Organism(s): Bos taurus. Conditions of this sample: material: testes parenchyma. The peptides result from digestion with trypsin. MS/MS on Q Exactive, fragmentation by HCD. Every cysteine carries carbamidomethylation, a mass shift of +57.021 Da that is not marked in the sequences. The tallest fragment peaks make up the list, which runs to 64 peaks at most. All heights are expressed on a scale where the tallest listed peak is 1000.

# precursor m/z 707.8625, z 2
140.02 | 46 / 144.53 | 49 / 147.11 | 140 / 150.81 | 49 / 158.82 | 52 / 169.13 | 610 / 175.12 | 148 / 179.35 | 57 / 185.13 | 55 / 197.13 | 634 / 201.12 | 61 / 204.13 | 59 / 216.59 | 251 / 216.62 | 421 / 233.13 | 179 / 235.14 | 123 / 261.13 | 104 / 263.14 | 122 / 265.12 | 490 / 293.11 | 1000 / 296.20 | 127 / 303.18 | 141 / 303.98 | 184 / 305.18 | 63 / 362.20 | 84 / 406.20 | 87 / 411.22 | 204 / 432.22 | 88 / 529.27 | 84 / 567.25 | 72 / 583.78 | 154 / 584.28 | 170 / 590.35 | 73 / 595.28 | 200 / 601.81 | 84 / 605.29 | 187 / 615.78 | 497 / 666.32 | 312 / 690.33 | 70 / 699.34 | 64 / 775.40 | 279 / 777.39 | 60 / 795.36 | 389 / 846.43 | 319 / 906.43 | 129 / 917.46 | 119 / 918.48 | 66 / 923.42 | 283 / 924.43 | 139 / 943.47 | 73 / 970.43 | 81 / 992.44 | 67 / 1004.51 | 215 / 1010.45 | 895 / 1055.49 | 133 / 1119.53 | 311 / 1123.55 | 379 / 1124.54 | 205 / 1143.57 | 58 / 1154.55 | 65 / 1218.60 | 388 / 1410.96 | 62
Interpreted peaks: y1 (147.11); y2 (204.13); y3 (305.18); y6 (605.29); y8 (775.40); y9 (846.43); y10 (917.46); y11 (1004.51); y12 (1119.53); y13 (1218.60); b2 (197.13); b3 (296.20); b4 (411.22); a2 (169.13)
Plausible peptides:
* PVVDSAAGLGNETGK | 99%
Chemical formula: C59H99N17O23
Calculated monoisotopic mass: 1413.7100 Da
Explained intensity: 30%
Protein match: E3 ubiquitin-protein ligase RNF213 (LOC509283, A0A3Q1LV49)
Organism: Bos taurus
Observed mass: 1413.710 Da
Order taken from the database: P1-V2, G8-L9, G10-E12